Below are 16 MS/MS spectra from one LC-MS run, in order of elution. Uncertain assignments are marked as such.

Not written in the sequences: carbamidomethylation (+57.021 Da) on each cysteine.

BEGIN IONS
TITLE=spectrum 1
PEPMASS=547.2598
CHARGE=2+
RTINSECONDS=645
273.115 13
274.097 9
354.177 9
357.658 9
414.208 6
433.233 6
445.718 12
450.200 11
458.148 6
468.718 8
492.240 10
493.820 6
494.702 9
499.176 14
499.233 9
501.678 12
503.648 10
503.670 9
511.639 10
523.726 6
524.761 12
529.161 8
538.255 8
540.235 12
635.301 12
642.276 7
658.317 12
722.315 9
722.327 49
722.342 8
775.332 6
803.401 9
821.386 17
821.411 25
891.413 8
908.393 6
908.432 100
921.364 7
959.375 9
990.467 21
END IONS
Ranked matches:
1) NASVSSDQTGK - almost certain, 99%
Modifications: none
Chemical formula: C42H72N14O20
Precursor mass error: +0.3 ppm
Order taken from the database: N1-A2, S6-D7, Q8-K11
Ion assignments: {"433.233": "y4", "635.301": "y6", "722.327": "y7", "821.411": "y8", "908.432": "y9", "273.115": "b3", "803.401": "y8-H2O", "891.413": "y9-NH3", "445.718": "y9-H2O²⁺", "354.177": "b4-H2O", "538.255": "p-H2O²⁺"}

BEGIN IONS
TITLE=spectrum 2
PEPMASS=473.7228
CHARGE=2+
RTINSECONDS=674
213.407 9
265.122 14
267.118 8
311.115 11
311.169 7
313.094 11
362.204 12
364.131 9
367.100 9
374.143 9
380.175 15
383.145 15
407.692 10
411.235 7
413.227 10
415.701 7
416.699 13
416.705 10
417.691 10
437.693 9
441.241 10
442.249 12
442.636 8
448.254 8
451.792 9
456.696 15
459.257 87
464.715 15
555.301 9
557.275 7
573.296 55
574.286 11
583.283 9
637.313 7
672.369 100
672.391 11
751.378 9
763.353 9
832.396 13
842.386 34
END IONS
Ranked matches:
1) NCVNPQSK - almost certain, 99%
Modifications: only the fixed ones
Chemical formula: C37H63N13O14S
Precursor mass error: -2.9 ppm
Order taken from the database: Q6-K8
Ion assignments: {"362.204": "y3", "459.257": "y4", "573.296": "y5", "672.369": "y6", "832.396": "y7", "416.705": "y7²⁺", "374.143": "b3", "441.241": "y4-H2O", "407.692": "y7-H2O²⁺", "464.715": "p-H2O²⁺"}

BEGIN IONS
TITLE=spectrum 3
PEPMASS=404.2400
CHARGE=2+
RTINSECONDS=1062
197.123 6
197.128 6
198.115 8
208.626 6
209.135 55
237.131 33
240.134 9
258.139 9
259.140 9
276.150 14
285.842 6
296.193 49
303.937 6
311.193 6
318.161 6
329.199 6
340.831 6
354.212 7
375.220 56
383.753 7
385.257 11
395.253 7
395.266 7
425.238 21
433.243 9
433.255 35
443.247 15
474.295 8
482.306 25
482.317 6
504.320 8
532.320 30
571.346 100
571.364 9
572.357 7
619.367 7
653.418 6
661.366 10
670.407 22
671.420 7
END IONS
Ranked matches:
1) HVPVVEK - almost certain, 99%
Modifications: none
Chemical formula: C37H62N10O10
Precursor mass error: +0.5 ppm
Order taken from the database: none
Ion assignments: {"276.150": "y2", "375.220": "y3", "474.295": "y4", "571.346": "y5", "670.407": "y6", "237.131": "b2", "433.255": "b4", "532.320": "b5", "661.366": "b6", "258.139": "y2-H2O", "209.135": "a2", "197.128": "int(VP)", "296.193": "int(VPV)", "425.238": "int(PVVE)"}

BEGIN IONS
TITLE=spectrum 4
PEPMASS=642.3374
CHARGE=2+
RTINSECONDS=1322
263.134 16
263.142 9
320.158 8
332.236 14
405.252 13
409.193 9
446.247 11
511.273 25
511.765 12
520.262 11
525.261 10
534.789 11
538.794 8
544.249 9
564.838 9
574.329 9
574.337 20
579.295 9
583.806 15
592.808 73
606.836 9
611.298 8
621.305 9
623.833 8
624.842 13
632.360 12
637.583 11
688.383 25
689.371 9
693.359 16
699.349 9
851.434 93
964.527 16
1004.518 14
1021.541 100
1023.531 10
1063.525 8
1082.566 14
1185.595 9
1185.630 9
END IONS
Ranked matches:
1) VYGIYNNQGKK - almost certain, 99%
Modifications: none
Chemical formula: C58H90N16O17
Precursor mass error: -5.2 ppm
Order taken from the database: N7-Q8, G9-K11
Ion assignments: {"332.236": "y3", "574.329": "y5", "688.383": "y6", "851.434": "y7", "964.527": "y8", "1021.541": "y9", "511.273": "y9²⁺", "592.808": "y10²⁺", "263.142": "b2", "320.158": "b3", "1004.518": "y9-NH3"}

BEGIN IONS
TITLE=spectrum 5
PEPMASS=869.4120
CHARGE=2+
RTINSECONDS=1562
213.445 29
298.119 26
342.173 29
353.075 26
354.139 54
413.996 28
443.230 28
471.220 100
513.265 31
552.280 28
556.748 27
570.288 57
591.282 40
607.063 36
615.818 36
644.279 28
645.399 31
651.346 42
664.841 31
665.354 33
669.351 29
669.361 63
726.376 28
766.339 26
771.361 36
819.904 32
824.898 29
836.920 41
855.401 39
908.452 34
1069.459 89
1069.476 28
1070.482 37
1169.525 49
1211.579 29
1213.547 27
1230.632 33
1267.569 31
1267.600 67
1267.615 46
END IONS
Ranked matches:
1) EAGGGVVVGGSNYGQGSSR - highly likely, 90%
Modifications: none
Chemical formula: C70H112N24O28
Precursor mass error: +1.0 ppm
Order taken from the database: E1-V6, G10-Y13, G14-R19
Ion assignments: {"591.282": "y6", "1069.459": "y11", "1267.600": "y13", "471.220": "b6", "570.288": "b7", "669.361": "b8", "726.376": "b9", "354.139": "b5-H2O", "552.280": "b7-H2O", "651.346": "b8-H2O"}

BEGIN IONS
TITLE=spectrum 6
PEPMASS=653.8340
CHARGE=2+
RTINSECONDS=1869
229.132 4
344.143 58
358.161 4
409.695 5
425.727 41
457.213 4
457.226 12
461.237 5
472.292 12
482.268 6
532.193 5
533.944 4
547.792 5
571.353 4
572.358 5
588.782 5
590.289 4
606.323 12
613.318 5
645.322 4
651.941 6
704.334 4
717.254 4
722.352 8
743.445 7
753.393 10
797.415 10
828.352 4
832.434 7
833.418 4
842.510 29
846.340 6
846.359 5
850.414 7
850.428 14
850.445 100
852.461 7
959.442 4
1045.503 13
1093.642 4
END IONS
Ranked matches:
1) VDEIPFDSTRK - highly likely, 90%
Modifications: none
Chemical formula: C57H91N15O20
Precursor mass error: -2.3 ppm
Order taken from the database: V1-E3, D7-K11
Ion assignments: {"606.323": "y5", "753.393": "y6", "850.445": "y7", "425.727": "y7²⁺", "482.268": "y8²⁺", "344.143": "b3", "457.226": "b4", "832.434": "y7-H2O", "833.418": "y7-NH3", "645.322": "p-NH3²⁺", "358.161": "int(DEI)", "704.334": "int(PFDSTR)"}

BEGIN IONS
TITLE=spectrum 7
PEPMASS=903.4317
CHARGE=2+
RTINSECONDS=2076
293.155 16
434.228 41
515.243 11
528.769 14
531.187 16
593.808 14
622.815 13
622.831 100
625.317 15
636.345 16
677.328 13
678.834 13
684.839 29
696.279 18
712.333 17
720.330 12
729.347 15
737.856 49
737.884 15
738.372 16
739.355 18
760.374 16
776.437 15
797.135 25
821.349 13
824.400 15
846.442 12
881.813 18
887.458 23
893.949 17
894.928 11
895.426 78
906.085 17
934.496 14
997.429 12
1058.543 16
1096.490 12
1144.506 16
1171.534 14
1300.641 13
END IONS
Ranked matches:
1) TGEFADQANHVNALYR - about even, 60%
2) none of these - about even, 40%
Ion assignments: {"636.345": "y5", "1300.641": "y11", "824.400": "y14²⁺", "677.328": "y12-H2O²⁺", "894.928": "p-NH3²⁺"}

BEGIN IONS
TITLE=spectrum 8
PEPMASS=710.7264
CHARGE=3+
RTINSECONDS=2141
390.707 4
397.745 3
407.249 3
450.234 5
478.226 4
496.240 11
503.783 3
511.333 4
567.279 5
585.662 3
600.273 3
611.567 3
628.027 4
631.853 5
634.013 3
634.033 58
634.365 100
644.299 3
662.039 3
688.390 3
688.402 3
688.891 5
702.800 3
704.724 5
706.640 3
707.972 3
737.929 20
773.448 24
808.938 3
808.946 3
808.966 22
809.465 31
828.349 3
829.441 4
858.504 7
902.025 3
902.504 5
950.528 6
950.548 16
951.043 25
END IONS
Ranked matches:
1) ETPSVAAVIRPTQGPAVATHK - highly likely, 90%
Modifications: none
Chemical formula: C93H156N28O29
Precursor mass error: -0.9 ppm
Order taken from the database: E1-T2, R10-K21
Ion assignments: {"631.853": "y12²⁺", "688.390": "y13²⁺", "737.929": "y14²⁺", "773.448": "y15²⁺", "808.966": "y16²⁺", "858.504": "y17²⁺", "902.025": "y18²⁺", "950.548": "y19²⁺", "634.033": "y19³⁺", "496.240": "b5-H2O", "567.279": "b6-H2O", "503.783": "b10-H2O²⁺", "829.441": "b17-NH3²⁺", "704.724": "p-H2O³⁺", "634.365": "y19³⁺ isotope", "688.891": "y13²⁺ isotope", "809.465": "y16²⁺ isotope", "951.043": "y19²⁺ isotope"}

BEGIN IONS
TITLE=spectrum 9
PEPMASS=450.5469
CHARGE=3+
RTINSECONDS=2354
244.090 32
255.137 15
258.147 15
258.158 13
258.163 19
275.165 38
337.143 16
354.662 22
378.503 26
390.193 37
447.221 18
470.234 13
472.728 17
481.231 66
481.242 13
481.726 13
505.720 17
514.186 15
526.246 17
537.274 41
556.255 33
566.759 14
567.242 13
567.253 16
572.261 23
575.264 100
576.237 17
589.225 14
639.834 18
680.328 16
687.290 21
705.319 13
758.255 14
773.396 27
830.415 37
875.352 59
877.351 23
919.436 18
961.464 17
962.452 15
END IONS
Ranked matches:
1) SIGMMGHVFDQK - almost certain, 99%
Modifications: none
Chemical formula: C58H92N16O17S2
Precursor mass error: -5.8 ppm
Order taken from the database: S1-I2, H7-V8, D10-K12
Ion assignments: {"390.193": "y3", "537.274": "y4", "773.396": "y6", "830.415": "y7", "961.464": "y8", "481.231": "y8²⁺", "575.264": "y10²⁺", "258.147": "b3", "472.728": "y8-NH3²⁺", "566.759": "y10-NH3²⁺"}

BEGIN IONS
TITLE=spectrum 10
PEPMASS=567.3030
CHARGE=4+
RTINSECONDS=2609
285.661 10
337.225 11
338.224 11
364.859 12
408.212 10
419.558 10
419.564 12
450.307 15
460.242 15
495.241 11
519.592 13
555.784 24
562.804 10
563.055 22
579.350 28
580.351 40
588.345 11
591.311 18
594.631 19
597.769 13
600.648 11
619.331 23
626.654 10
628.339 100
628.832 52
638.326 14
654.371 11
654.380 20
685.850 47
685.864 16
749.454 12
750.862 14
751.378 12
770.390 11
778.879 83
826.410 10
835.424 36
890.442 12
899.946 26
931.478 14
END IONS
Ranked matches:
1) QLLIELGEDPDREGLKDTPK - highly likely, 90%
Modifications: none
Chemical formula: C98H164N26O35
Precursor mass error: -1.0 ppm
Order taken from the database: Q1-I4, G7-E8, P10-K16, D17-K20
Ion assignments: {"460.242": "y4", "628.339": "y11²⁺", "685.850": "y12²⁺", "778.879": "y14²⁺", "519.592": "y14³⁺", "835.424": "y15²⁺", "899.946": "y16²⁺", "619.331": "y11-H2O²⁺", "826.410": "y15-H2O²⁺", "337.225": "b3-H2O", "450.307": "b4-H2O", "579.350": "b5-H2O", "749.454": "b7-H2O", "562.804": "p-H2O⁴⁺", "563.055": "p-NH3⁴⁺"}

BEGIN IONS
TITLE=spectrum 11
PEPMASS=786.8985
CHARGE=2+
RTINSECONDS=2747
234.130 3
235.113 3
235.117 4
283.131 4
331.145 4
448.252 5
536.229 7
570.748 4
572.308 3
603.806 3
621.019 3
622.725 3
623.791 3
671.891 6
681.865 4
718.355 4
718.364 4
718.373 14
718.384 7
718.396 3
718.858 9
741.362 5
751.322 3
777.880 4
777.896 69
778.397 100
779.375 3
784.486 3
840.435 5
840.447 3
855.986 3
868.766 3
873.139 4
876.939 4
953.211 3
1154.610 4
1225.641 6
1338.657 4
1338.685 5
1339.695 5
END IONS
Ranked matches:
1) HPNADVVVNFASFR - highly likely, 90%
Modifications: none
Chemical formula: C71H105N21O20
Precursor mass error: -1.3 ppm
Order taken from the database: N3-V7, N9-R14
Ion assignments: {"741.362": "y6", "840.435": "y7", "1338.685": "y12", "718.373": "y13²⁺", "235.117": "b2", "603.806": "y11-H2O²⁺", "331.145": "b3-H2O", "777.896": "p-H2O²⁺", "778.397": "p-NH3²⁺", "1339.695": "y12 isotope"}

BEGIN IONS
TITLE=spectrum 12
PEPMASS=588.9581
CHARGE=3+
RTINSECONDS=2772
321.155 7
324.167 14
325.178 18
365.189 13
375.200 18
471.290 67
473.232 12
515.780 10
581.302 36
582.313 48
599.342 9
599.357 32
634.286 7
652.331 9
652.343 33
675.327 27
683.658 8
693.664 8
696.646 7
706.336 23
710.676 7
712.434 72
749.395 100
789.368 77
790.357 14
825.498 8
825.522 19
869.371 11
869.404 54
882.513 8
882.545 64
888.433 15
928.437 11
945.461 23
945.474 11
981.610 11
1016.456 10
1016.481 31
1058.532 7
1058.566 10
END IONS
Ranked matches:
1) KYDLEGYFPASGVYR - highly likely, 90%
Modifications: none
Chemical formula: C83H117N19O24
Precursor mass error: +0.3 ppm
Order taken from the database: K1-G6, S11-R15
Ion assignments: {"581.302": "y5", "652.343": "y6", "749.395": "y7", "375.200": "y7²⁺", "706.336": "b6", "869.404": "b7", "1016.481": "b8", "321.155": "y2-NH3"}

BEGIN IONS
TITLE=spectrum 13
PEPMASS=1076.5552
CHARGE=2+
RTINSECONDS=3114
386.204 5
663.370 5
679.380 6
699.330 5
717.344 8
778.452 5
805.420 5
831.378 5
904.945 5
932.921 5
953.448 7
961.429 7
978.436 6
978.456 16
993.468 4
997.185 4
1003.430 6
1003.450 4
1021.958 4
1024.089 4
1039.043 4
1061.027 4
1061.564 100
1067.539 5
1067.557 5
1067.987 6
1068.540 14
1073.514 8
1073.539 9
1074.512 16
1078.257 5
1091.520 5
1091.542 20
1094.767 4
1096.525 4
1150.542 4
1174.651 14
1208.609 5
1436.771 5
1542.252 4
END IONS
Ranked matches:
1) TVANTTENFIPGEVYNIAAK - highly likely, 90%
Modifications: none
Chemical formula: C96H150N24O32
Precursor mass error: +5.1 ppm
Order taken from the database: T1-N4, T5-E7, N8-F9, P11-E13, Y15-K20
Ion assignments: {"679.380": "y6", "778.452": "y7", "1061.564": "y10", "1174.651": "y11", "386.204": "b4", "717.344": "b7", "978.456": "b9", "1091.542": "b10", "699.330": "b7-H2O", "961.429": "b9-NH3", "1074.512": "b10-NH3", "1067.539": "p-H2O²⁺"}

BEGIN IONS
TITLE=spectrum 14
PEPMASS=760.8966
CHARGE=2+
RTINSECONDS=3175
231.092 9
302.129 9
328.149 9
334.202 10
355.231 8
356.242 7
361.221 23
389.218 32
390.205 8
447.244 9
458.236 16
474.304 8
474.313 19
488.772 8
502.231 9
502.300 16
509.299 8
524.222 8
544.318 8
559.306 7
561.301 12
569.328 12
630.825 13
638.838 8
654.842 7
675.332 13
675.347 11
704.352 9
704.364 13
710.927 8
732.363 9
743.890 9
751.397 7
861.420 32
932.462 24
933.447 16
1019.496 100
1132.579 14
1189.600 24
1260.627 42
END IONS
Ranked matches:
1) IFAGISAWNIGSER - almost certain, 99%
Modifications: none
Chemical formula: C69H105N19O20
Precursor mass error: +0.2 ppm
Order taken from the database: I10-R14
Ion assignments: {"561.301": "y5", "675.347": "y6", "861.420": "y7", "932.462": "y8", "1019.496": "y9", "1132.579": "y10", "1189.600": "y11", "1260.627": "y12", "630.825": "y12²⁺", "704.352": "y13²⁺", "389.218": "b4", "502.300": "b5", "474.313": "a5"}

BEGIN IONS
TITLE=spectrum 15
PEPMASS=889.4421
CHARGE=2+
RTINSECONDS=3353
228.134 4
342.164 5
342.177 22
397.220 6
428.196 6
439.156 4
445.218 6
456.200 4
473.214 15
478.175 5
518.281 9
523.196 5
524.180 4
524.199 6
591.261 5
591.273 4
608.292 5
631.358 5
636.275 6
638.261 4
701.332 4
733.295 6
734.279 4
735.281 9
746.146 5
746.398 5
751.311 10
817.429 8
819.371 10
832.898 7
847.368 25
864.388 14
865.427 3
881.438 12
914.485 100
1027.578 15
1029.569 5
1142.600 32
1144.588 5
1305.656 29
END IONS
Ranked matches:
1) INNMYDLPADIEELK - almost certain, 99%
Modifications: none
Chemical formula: C78H124N18O27S
Precursor mass error: +5.2 ppm
Order taken from the database: E12-K15
Ion assignments: {"518.281": "y4", "631.358": "y5", "746.398": "y6", "817.429": "y7", "914.485": "y8", "1027.578": "y9", "1142.600": "y10", "1305.656": "y11", "832.898": "y14²⁺", "228.134": "b2", "342.177": "b3", "473.214": "b4", "636.275": "b5", "751.311": "b6", "864.388": "b7", "456.200": "b4-NH3", "733.295": "b6-H2O", "734.279": "b6-NH3", "847.368": "b7-NH3", "523.196": "int(NNMY)", "524.180": "int(NMYD)"}

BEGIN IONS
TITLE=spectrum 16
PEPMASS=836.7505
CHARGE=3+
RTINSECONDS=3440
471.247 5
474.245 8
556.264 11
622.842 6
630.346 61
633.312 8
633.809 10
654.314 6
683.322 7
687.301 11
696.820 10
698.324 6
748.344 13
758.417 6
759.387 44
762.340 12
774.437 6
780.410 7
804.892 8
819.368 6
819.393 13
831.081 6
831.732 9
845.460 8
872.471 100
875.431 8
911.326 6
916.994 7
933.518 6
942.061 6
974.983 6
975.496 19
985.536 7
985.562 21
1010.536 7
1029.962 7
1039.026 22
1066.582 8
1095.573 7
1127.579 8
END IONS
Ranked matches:
1) FKMPESLEIDDSMILEPASVEK - highly likely, 90%
Modifications: none
Chemical formula: C110H178N24O38S2
Precursor mass error: +4.8 ppm
Order taken from the database: F1-E5, S6-S12, P17-K22
Ion assignments: {"630.346": "y6", "759.387": "y7", "872.471": "y8", "985.562": "y9", "633.312": "b5", "696.820": "b12²⁺", "762.340": "b13²⁺", "875.431": "b15²⁺", "471.247": "int(LEID)", "556.264": "int(PESLE)"}

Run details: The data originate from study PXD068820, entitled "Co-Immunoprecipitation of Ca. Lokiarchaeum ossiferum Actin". Material from Candidatus Lokiarchaeum ossiferum was analysed. Experimental condition: material: formaldehyde-crosslinked cell lysate; treatment: anti-Lokiactin antibody pull-down; extract: immunoprecipitation, on-bead digest. The protease here was trypsin. Acquired on timsTOF HT.